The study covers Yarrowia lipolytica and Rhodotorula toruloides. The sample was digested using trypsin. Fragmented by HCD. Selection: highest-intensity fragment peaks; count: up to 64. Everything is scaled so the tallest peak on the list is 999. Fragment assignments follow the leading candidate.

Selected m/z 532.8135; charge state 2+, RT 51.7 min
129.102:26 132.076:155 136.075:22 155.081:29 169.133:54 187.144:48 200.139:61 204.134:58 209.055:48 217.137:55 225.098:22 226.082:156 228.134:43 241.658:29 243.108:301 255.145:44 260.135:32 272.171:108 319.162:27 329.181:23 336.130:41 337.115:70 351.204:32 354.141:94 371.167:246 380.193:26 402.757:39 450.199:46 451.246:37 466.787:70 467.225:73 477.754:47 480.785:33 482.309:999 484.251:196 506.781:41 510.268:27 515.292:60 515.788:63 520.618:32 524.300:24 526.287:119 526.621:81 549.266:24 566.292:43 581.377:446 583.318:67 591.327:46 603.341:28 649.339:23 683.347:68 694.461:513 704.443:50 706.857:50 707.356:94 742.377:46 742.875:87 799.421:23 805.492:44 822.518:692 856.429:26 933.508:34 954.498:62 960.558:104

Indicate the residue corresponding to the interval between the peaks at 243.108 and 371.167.
The distance between the peaks is 128.059, which fits the residue mass of glutamine (Q), 128.059.

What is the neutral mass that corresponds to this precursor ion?
It is 1063.612 Da, since (m/z − 1.00728) × 2 gives that value.

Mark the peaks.
- 482.309: y4+
- 822.518: y7+
- 694.461: y6+
- 581.377: y5+
- 243.108: b2+
- 371.167: b3+
- 484.251: b4+
- 226.082: b2-NH3+
- 272.171: y2+
- 354.141: b3-NH3+
- 467.225: b4-NH3+
- 583.318: b5+
- 255.145: y2-NH3+
- 805.492: y7-NH3+
- 566.292: b5-NH3+
- 241.658: y4++
- 524.300: p-NH3++
- 225.098: b2-H2O+

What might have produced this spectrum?
NQQLVPLPR (prob. 99%)

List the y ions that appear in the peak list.
y2, y4, y5, y6 and y7.

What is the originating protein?
Chromatin modification-related protein EAF3 (FGENESH: predicted gene_9.269, A0A0K3CK49, Rhodotorula toruloides), residues 1105 to 1113; it is shared, with other genes numbering 3.